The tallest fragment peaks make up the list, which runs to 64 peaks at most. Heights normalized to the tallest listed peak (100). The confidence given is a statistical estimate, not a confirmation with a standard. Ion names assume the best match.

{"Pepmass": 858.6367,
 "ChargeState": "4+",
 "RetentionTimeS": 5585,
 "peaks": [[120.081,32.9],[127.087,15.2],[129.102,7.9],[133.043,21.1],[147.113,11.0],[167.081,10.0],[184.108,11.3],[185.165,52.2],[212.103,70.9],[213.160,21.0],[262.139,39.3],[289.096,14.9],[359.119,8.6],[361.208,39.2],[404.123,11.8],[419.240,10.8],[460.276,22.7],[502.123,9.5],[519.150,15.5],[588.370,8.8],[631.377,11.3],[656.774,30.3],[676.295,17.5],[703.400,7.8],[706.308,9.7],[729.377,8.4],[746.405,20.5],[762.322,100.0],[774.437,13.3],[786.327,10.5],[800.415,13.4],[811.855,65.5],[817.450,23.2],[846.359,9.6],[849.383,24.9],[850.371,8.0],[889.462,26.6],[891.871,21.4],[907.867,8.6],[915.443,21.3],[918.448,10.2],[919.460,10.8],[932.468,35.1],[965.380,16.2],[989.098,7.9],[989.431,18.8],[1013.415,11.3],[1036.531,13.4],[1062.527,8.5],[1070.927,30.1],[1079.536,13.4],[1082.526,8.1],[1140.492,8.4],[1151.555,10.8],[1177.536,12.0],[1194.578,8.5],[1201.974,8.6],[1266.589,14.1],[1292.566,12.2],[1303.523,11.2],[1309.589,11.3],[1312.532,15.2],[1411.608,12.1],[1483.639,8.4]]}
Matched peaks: no ion series assigned
Rank 1: no reliable match
Observed mass: 3430.518 Da

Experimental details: Organism(s): Homo sapiens. The sample: material: intervertebral disc; extract: 4M guanidine hydrochloride extract, tryptic peptides; fraction: high pH reversed-phase fraction 2. The protease used was trypsin. MS2 spectra: HCD, acquired on Orbitrap Fusion Lumos.